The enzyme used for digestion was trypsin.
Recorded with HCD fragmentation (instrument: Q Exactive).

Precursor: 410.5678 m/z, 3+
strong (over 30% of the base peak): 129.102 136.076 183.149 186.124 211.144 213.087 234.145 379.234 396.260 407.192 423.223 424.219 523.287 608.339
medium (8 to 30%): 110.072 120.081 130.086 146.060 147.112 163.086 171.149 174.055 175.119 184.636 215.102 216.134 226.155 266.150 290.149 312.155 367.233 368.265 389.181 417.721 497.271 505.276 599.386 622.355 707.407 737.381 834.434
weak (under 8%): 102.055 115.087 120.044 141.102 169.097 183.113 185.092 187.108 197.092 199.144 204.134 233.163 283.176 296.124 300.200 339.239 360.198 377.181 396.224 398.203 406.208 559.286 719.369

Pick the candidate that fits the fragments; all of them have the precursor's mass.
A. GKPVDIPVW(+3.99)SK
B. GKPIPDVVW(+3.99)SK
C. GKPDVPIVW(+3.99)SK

B, sequence GKPIPDVVW(+3.99)SK. Matched b and y ions per candidate: 8 for A, 13 for B and 9 for C.

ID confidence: probable, 90%
Assigned peaks: {"147.112": "y1", "234.145": "y2", "424.219": "y3", "523.287": "y4", "622.355": "y5", "737.381": "y6", "834.434": "y7", "417.721": "y7 2+", "186.124": "b2", "283.176": "b3", "396.260": "b4", "608.339": "b6", "707.407": "b7", "129.102": "y1-H2O", "130.086": "y1-NH3", "216.134": "y2-H2O", "406.208": "y3-H2O", "407.192": "y3-NH3", "505.276": "y4-H2O", "719.369": "y6-H2O", "169.097": "b2-NH3", "266.150": "b3-NH3", "379.234": "b4-NH3", "368.265": "a4", "171.149": "internal-VV-CO", "183.149": "internal-PI-CO", "185.092": "internal-PD-CO", "187.108": "internal-DV-CO", "199.144": "internal-VV", "211.144": "internal-PI", "213.087": "internal-PD", "215.102": "internal-DV", "226.155": "internal-KP", "290.149": "internal-VW(+3.99)", "312.155": "internal-PDV", "339.239": "internal-KPI", "377.181": "internal-VW(+3.99)S", "423.223": "internal-PIPD"}